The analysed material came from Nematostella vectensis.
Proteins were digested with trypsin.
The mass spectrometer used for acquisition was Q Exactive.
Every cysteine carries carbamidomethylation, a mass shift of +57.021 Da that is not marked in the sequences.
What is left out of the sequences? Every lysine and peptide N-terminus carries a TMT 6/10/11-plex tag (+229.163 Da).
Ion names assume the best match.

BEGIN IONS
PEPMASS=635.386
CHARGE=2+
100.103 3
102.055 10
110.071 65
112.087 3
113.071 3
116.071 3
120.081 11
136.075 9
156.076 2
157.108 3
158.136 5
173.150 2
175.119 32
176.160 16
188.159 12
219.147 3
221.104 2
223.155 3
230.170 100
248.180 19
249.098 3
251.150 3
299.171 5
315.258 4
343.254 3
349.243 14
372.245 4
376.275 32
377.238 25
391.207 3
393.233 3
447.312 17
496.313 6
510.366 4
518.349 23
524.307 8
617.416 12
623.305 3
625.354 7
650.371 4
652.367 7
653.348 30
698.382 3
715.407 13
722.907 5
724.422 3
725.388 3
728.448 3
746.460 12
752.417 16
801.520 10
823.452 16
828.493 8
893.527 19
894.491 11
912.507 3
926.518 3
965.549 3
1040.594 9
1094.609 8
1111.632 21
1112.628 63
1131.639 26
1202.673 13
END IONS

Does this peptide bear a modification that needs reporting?
No, none to report.

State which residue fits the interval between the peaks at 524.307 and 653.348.
The peaks are 129.041 apart, matching glutamate (E) with residue mass 129.043.

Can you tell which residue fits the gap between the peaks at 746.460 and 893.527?
For a gap of 147.067, the match is phenylalanine (F), with residue mass 147.068.

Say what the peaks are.
imm E 102.055 | imm F 120.081 | tag ion 230.170 | a1 349.243 | y1 376.275 | b1 377.238 | y2 447.312 | a2 496.313 | y3 518.349 | b2 524.307 | y4 617.416 | a3 625.354 | b3 653.348 | a4 724.422 | y5-H2O 728.448 | y5 746.460 | b4 752.417 | b5 823.452 | y6 893.527 | b6 894.491

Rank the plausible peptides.
FFEVAAK
Confidence: 99%

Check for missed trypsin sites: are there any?
No site was missed.

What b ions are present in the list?
b1, b2, b3, b4, b5 and b6.

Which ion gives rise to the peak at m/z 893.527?
m/z 893.527 is labelled y6, which refers to the last 6 residues (FEVAAK), charge 1+.

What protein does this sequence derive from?
LicD/FKTN/FKRP nucleotidyltransferase domain-containing protein (NEMVEDRAFT_v1g240926, A7RV89), residues 237 to 243.